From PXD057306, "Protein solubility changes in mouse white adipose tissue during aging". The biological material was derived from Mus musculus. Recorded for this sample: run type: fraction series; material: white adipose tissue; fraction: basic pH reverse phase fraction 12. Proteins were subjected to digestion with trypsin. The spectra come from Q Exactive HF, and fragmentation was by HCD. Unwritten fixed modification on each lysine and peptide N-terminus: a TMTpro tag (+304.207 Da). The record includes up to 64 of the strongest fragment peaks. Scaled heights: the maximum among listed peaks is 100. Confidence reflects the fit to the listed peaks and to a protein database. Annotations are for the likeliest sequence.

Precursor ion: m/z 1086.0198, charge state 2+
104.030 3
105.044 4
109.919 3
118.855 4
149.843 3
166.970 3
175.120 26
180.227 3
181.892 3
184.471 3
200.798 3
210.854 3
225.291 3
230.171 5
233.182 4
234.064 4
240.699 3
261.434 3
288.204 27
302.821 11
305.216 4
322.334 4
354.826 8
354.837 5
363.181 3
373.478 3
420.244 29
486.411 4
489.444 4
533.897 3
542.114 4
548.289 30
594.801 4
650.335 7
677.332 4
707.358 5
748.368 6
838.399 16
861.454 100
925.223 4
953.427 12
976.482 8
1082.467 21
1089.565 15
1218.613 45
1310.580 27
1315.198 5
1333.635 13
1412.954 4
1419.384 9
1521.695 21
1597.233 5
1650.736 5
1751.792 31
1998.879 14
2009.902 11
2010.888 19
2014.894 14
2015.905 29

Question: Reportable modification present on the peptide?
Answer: Negative.

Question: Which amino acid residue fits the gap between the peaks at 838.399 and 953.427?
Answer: Spacing 115.028 -> aspartate (D), residue mass 115.027.

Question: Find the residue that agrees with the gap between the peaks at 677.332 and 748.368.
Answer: It works out to 71.036, which fits alanine (A) (residue mass 71.037).

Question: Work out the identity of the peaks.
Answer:
y1 +R: 175.120
y2 +L: 288.204
y4 +ME: 548.289
y5 +E: 677.332
y6 +A: 748.368
y7 +L: 861.454
y8 +D: 976.482
y9 +I: 1089.565
y10 +E: 1218.613
y11 +D: 1333.635
y13 +GM: 1521.695
y14 +E: 1650.736
y15 +T: 1751.792
b1 +D: 420.244
b3 +TE: 650.335
b4 +G: 707.358
b5 +M: 838.399
b6 +D: 953.427
b7 +E: 1082.467
b9 +ID: 1310.580
cleaved tag: 305.216

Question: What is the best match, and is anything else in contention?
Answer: DTEGMDEIDLAEMELR (confidence 99%)

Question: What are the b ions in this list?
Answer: b1, b3, b4, b5, b6, b7 and b9.

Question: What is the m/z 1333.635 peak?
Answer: At m/z 1333.635 the ion is y11, which denotes the last 11 residues (DEIDLAEMELR), charge 1+.

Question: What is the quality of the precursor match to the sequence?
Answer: Calculated m/z 1086.0120 implies an error of +7.2 ppm.

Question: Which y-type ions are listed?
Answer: y1, y2, y4, y5, y6, y7, y8, y9, y10, y11, y13, y14 and y15.